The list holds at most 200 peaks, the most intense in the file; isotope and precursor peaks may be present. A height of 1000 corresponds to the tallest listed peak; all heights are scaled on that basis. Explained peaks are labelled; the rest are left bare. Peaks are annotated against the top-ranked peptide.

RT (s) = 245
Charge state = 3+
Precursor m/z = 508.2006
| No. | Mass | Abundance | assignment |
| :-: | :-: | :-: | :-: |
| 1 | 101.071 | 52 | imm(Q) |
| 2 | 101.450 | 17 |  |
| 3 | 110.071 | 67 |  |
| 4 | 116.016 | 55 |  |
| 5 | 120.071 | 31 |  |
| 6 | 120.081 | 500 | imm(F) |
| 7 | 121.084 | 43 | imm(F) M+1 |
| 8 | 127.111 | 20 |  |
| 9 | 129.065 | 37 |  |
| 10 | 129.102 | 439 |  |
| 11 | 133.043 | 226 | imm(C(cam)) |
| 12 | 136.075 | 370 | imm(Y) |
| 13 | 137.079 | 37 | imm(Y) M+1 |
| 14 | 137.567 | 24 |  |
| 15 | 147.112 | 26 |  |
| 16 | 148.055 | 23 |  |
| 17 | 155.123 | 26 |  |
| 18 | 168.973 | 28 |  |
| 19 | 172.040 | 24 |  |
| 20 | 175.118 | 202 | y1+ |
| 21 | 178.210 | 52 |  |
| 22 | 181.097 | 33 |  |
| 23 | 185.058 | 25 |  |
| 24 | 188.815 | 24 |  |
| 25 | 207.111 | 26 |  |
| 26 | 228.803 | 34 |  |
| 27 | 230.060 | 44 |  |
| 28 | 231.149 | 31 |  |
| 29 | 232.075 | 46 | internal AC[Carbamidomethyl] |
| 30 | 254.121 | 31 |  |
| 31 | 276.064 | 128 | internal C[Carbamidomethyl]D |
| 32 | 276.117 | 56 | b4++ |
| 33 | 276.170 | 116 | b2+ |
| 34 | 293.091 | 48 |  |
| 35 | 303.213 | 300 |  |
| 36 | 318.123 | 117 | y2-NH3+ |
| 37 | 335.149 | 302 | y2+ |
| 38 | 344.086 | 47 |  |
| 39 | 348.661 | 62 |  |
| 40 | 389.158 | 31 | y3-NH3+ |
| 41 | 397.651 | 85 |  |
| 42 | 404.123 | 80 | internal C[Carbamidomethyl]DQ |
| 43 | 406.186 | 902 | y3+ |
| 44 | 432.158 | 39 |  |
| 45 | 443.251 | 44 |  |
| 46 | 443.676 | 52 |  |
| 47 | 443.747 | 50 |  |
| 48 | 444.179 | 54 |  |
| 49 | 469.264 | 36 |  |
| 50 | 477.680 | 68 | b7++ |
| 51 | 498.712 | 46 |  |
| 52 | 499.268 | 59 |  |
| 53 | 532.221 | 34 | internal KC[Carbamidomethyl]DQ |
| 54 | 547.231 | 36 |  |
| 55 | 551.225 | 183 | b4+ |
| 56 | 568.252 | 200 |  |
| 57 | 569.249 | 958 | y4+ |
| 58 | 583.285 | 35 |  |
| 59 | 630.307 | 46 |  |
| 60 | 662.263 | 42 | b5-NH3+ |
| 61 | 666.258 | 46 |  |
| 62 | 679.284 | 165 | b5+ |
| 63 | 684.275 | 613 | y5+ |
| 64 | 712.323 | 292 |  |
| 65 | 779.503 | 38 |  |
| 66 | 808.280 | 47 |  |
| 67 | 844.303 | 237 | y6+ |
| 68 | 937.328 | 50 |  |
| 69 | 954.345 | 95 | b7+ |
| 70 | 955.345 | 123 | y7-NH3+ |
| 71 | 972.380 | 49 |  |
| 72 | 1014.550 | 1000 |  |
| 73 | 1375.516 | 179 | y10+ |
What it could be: {"FKC[Carbamidomethyl]DQC[Carbamidomethyl]DYAC[Carbamidomethyl]R": "99%"}
Modifications: carbamidomethylation on C3, carbamidomethylation on C6 and carbamidomethylation on C10 | Elemental formula: C61H91N19O21S3 | Monoisotopic mass: 1521.5799 Da | Precursor error: +0.0 ppm | Explained intensity: 60% | Backbone bonds with an ion: 9 of 10 | Stretches of unproven order: C3-D4

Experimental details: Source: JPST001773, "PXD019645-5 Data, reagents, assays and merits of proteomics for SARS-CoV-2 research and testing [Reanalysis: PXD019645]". The digesting enzyme was trypsin. These spectra were measured on Orbitrap Fusion Lumos.